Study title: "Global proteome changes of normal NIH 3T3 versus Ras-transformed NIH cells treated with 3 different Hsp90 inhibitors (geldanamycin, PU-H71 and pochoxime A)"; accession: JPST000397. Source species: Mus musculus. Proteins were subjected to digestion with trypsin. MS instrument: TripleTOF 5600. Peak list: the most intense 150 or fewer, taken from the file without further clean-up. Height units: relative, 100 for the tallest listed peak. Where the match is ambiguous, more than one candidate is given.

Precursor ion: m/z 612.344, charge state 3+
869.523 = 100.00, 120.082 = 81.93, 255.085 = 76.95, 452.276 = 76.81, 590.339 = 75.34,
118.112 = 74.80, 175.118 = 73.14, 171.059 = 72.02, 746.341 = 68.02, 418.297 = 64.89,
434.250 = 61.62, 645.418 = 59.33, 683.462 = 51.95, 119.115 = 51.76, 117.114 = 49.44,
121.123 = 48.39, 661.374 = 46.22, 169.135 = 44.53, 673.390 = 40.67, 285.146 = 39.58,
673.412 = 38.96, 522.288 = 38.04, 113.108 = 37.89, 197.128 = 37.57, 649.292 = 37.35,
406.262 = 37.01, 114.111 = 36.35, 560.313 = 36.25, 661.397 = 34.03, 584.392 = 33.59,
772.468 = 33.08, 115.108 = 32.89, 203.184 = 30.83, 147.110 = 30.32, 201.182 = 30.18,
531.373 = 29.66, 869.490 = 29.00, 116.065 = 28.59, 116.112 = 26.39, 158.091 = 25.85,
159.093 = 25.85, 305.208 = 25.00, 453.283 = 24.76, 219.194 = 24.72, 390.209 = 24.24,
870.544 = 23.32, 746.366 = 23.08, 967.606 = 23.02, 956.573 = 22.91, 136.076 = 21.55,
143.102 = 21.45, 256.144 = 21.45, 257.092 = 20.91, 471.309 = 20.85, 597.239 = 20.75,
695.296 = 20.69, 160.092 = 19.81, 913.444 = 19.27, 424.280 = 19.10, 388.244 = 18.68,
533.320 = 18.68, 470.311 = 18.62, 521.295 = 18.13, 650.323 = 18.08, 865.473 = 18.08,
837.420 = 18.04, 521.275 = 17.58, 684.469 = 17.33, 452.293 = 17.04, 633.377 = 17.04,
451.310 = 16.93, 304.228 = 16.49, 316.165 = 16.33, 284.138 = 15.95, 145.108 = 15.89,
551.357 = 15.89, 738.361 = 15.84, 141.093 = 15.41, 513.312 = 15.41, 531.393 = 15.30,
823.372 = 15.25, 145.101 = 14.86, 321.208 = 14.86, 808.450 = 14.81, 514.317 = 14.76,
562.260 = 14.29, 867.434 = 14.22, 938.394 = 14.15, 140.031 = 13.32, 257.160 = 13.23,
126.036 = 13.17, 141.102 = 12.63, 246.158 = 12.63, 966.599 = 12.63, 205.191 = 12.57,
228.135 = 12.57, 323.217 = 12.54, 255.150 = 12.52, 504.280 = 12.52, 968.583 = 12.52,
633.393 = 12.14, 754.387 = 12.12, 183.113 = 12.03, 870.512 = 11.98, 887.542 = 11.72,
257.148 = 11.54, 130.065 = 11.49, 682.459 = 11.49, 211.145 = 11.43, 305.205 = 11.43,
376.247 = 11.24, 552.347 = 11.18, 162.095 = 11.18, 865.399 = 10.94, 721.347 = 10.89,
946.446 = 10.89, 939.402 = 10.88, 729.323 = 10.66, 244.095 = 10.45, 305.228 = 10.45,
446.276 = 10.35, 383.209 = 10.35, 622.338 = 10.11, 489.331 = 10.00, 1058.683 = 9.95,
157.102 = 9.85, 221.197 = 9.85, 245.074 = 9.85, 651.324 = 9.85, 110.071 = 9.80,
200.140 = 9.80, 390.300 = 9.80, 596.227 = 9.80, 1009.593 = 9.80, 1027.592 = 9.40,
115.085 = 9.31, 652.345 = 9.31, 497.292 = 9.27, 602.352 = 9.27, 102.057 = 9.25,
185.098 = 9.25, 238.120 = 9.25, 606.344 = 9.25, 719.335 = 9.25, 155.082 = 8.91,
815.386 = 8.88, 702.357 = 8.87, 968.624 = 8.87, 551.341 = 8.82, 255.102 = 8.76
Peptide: [+304.2054]-EVGAFGTPVINLGTR
Assignment confidence: 99%
Competing matches: none close
PTMs: an iTRAQ 8-plex tag on the N-terminus
Chemical formula: C75[13C]7H135N22[15N]O24
Calculated mass: 1834.0256 Da
Intensity explained: 29%
Bond coverage: 12 of 14
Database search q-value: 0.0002
Species: Mus musculus
Matched peaks: 869.523 = y8, 590.339 = b3, 118.112 = reporter ion, 175.118 = y1, 434.250 = b1, 119.115 = reporter ion, 117.114 = reporter ion, 121.123 = reporter ion, 661.374 = b4, 673.390 = y6, 113.108 = reporter ion, 406.262 = a1, 114.111 = reporter ion, 560.313 = y5, 772.468 = y7, 115.108 = reporter ion, 116.112 = reporter ion, 158.091 = y1-NH3, 533.320 = b2, 865.473 = b6, 316.165 = y3-NH3, 808.450 = b5, 228.135 = internal-VGA, 446.276 = y4, 1009.593 = y10-H2O, 1027.592 = y10, 606.344 = precursor-H2O^3+